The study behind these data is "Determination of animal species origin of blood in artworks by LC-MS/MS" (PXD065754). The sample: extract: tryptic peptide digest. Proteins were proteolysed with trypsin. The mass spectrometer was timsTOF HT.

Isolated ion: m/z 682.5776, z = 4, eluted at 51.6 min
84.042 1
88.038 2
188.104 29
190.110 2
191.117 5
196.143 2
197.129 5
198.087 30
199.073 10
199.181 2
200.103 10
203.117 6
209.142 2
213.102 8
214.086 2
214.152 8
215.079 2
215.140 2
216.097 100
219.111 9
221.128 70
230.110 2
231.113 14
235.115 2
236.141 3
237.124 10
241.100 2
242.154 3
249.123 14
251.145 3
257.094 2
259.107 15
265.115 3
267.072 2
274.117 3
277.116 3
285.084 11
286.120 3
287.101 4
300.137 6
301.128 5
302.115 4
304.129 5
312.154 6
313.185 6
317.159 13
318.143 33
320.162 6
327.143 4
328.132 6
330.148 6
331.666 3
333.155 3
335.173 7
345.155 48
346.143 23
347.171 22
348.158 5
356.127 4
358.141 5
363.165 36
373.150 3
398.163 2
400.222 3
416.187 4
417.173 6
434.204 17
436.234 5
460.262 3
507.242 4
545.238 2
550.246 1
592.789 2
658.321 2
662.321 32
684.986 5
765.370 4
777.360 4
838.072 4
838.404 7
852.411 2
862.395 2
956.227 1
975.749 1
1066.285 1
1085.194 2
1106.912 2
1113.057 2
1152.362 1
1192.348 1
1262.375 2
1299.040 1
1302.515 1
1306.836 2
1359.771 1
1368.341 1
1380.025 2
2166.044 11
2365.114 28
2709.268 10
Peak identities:
436.234	y3+
662.321	y5+
331.666	y5++
777.360	y6+
507.242	y8++
765.370	y12++
862.395	y13++
684.986	y16+++
2166.044	y17+
2365.114	y19+
838.072	y20+++
216.097	b2+
363.165	b3+
434.204	b4+
198.087	b2-H2O+
199.073	b2-NH3+
345.155	b3-H2O+
346.143	b3-NH3+
416.187	b4-H2O+
417.173	b4-NH3+
545.238	b5-NH3+
658.321	b6-NH3+
188.104	a2+
335.173	a3+
191.117	internal FA-CO
200.103	internal AQ
219.111	internal FA
221.128	internal TF-CO
231.113	internal TF-H2O
249.123	internal TF
312.154	internal VDP
313.185	internal AQL
320.162	internal TFA
347.171	internal FAQ
88.038	Imm-D
838.404	y20+++ 13C
Sequences that fit: {"NTFAQLSELH[Carbamidomethyl]C[Carbamidomethyl]DKLHVDPENFR": 0.60, "NTFAQLSELHC[Carbamidomethyl]DK[Carbamidomethyl]LHVDPENFR": 0.05, "NTFAQLSELHC[Carbamidomethyl]D[Carbamidomethyl]KLHVDPENFR": 0.05, "something unlisted": 0.30}